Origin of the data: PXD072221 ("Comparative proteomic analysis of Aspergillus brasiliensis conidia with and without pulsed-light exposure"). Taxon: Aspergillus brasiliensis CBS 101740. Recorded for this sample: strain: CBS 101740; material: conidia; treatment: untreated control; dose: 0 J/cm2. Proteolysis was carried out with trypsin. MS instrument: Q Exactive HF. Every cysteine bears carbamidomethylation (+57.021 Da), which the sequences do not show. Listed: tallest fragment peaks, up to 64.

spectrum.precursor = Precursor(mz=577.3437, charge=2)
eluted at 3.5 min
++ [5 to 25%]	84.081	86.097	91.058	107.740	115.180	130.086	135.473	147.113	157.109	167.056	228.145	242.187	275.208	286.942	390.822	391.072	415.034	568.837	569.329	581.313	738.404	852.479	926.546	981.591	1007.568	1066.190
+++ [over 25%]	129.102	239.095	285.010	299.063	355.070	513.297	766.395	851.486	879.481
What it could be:
#1 RAPGAQGQLKK	0.99
Precursor mass error: +0.1 ppm | Intensity explained: 49% | Bond coverage: 5 of 10 | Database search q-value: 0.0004 | Species: Aspergillus brasiliensis | Order not fixed by the main ion series: R1-A2, P3-Q6, G7-Q8
Ions assigned: 147.113 (y1) | 275.208 (y2) | 926.546 (y9) | 228.145 (b2) | 581.313 (b6) | 766.395 (b8) | 879.481 (b9) | 1007.568 (b10) | 129.102 (y1-H2O) | 130.086 (y1-NH3) | 738.404 (a8) | 851.486 (a9) | 568.837 (precursor-NH3++) | 84.081 (Imm-K-NH3) | 86.097 (Imm-L/I)